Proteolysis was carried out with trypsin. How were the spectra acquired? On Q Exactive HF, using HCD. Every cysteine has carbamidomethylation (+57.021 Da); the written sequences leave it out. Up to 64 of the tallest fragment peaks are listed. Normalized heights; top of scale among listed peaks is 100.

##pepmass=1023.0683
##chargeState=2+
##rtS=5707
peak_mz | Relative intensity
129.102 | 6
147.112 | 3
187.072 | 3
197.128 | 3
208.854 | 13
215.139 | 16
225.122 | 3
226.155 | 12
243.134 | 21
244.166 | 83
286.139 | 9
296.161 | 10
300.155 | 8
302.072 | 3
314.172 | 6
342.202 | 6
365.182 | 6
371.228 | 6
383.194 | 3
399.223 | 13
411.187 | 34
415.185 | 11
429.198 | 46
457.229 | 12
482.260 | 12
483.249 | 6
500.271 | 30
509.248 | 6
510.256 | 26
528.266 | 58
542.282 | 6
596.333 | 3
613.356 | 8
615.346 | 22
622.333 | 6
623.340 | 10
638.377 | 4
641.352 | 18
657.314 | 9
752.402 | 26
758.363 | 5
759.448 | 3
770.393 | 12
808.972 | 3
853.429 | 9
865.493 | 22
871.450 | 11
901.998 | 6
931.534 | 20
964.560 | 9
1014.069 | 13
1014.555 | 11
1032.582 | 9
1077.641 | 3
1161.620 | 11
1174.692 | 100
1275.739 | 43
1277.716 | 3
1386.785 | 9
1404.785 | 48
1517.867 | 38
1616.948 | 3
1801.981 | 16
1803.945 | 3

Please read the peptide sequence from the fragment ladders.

Precursor: m/z 1023.0683; charge: 2+; neutral mass: 2044.122 Da.

The y ladder begins at 19.018 (water plus a proton) and is read from the C-terminus:
y1 147.112: +128.094 = K
y2 244.166: +97.054 = P
y? 615.346: +371.180 = a gap, left open
y? 752.402: +137.056 = H
y? 865.493: +113.091 = L/I
y? 964.560: +99.067 = V
y? 1077.641: +113.081 = L/I
y? 1174.692: +97.051 = P
y? 1275.739: +101.047 = T
y? 1404.785: +129.046 = E
y? 1517.867: +113.082 = L/I
y? 1616.948: +99.081 = V
Last y ion to MH+: 428.18 = a gap, left open

b ladder (N-terminus first), start = proton (1.007):
b2 243.134: +242.127 = tentatively E + L/I, or K + N, order unknown
b3 314.172: +71.038 = A
b4 429.198: +115.026 = D
b5 528.266: +99.068 = V
b6 641.352: +113.086 = L/I
b7 770.393: +129.041 = E
b8 871.450: +101.057 = T
b? 1801.981: +930.531 = a gap, left open
Difference between MH+ less water and the last b ion: 225.14 = tentatively K + P, order unknown

Putting the steps together: <242.127>ADVLETPLVLH<371.180>PK. This is not a full sequence. Any L could be I.

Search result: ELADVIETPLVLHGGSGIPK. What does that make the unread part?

EL weighs 242.127, for the gap of 242.127.
GGSGI weighs 371.180, for the gap of 371.180.
Whole peptide: calculated 2044.120 Da, measured 2044.122.

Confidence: 0.99
Ion assignments: 147.112 y1 +K | 244.166 y2 +P | 615.346 y7 | 752.402 y8 +H | 865.493 y9 +L | 964.560 y10 +V | 1077.641 y11 +L | 1174.692 y12 +P | 1275.739 y13 +T | 638.377 y13²⁺ | 1404.785 y14 +E | 1517.867 y15 +I | 759.448 y15²⁺ | 1616.948 y16 +V | 808.972 y16²⁺ | 901.998 y18²⁺ +AD | 243.134 b2 +EL | 314.172 b3 +A | 429.198 b4 +D | 528.266 b5 +V | 641.352 b6 +I | 770.393 b7 +E | 871.450 b8 +T | 1801.981 b18 | 129.102 y1-H2O | 226.155 y2-H2O | 1386.785 y14-H2O | 225.122 b2-H2O | 296.161 b3-H2O | 411.187 b4-H2O | 510.256 b5-H2O | 623.340 b6-H2O | 853.429 b8-H2O | 215.139 a2 | 500.271 a5 | 613.356 a6 | 1014.069 parent-H2O²⁺ | 1014.555 parent-NH3²⁺ | 187.072 int(AD) | 286.139 int(ADV) | 300.155 int(LAD) | 342.202 int(VIE) | 399.223 int(LADV) | 457.229 int(DVIE)